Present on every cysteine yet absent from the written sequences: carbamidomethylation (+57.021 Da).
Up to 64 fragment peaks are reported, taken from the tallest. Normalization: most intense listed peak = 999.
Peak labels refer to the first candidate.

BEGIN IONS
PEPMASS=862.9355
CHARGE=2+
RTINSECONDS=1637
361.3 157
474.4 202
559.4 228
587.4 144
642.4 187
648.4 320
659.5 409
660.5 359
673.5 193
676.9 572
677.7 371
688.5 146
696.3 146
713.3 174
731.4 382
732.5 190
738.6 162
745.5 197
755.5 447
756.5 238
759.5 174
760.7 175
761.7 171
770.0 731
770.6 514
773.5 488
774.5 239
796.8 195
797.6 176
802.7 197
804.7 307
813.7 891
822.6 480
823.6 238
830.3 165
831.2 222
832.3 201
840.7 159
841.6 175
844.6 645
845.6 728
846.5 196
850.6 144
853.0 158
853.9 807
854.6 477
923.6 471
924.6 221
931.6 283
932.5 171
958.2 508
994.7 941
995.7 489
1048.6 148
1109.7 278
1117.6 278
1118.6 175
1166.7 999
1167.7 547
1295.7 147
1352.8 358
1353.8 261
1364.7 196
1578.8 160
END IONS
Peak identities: y3 at 361.3 | y4 at 474.4 | y6 at 659.5 | y7 at 822.6 | y8 at 923.6 | y9 at 994.7 | y10 at 1109.7 | y11 at 1166.7 | y12 at 1295.7 | y12^2 at 648.4 | y13 at 1352.8 | y13^2 at 676.9 | y15^2 at 770.0 | y16^2 at 813.7 | b6 at 559.4 | b8 at 731.4 | b14 at 1364.7 | b16 at 1578.8 | y6-NH3 at 642.4 | b8-H2O at 713.3 | b11-H2O at 1048.6 | p-H2O^2 at 853.9 | b8 13C at 732.5 | y7 13C at 823.6 | y8 13C at 924.6 | y9 13C at 995.7 | y11 13C at 1167.7 | y13 13C at 1353.8
Proposed sequence: VSGEGEGDATYGKLTLK
ID confidence: secure, 99%
Molecular formula: C74H121N19O28
Mass error: -3.7 ppm
Intensity explained: 53%
Backbone bonds with an ion: 13 of 16
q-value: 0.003
Protein: Green fluorescent protein (GFP, P42212)
Protein positions: 29-45
Protein's organism: Aequorea victoria
Neutral mass: 1723.856 Da

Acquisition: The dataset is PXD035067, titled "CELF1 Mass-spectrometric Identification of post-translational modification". The biological source of the sample is Homo sapiens. The study asks how phosphorylation controls the stability of the RNA-binding protein CELF1 during epithelial-to-mesenchymal transition of breast epithelial cells. GFP-tagged CELF1 was expressed in MCF-10A cells treated with TGF-beta and the proteasome inhibitor MG-132, pulled down with GFP-trap, gel-purified and digested separately with trypsin or chymotrypsin to map post-translational modification sites. Conditions of this sample: strain: MCF-10A; material: cells, GFP-CELF1 immunoprecipitate gel band; genotype: overexpression of GFP-tagged wild-type CELF1; extract: trypsin digest. Protease for the digest: trypsin. These are CID spectra acquired on Orbitrap Fusion Lumos. Fragment masses are of low resolution, good to about 0.5 m/z.